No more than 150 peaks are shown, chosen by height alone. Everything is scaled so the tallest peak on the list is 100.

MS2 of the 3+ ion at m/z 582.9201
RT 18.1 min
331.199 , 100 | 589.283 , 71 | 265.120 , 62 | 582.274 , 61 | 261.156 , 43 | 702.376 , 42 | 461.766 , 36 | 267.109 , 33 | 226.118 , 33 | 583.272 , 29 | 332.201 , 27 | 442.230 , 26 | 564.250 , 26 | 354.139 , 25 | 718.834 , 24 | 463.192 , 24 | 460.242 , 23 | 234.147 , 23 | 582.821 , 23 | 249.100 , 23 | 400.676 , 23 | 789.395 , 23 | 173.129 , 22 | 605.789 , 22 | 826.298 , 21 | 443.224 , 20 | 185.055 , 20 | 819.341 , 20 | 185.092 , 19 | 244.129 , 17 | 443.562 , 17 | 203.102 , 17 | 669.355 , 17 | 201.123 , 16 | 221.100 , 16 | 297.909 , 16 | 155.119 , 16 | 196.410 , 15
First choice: EHSPYDDNSLEEPSK
Est. probability: 0.99
Calculated mass: 1745.7380 Da; Backbone bonds with an ion: 8 of 14; Precursor neutral mass: 1745.738 Da
Ion assignments:
int(SL-CO)	173.129
int(SP)	185.092
int(SL)	201.123
y2	234.147
b2-H2O	249.100
b2	267.109
y3	331.199
y3+i	332.201
b3	354.139
y4-H2O	442.230
y8-H2O²⁺	443.224
y4	460.242
y5	589.283
y6	702.376
y7	789.395
b7-H2O	826.298

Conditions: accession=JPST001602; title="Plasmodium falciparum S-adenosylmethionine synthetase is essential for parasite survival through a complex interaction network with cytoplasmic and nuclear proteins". Sample details: organism: Plasmodium falciparum; strain: NF54; extract: streptavidin pull-down of biotinylated proteins; method: nanoLC-MS/MS Orbitrap Exploris 480 DDA positive mode. Cleavage enzyme: trypsin. The peptide ions were fragmented by HCD.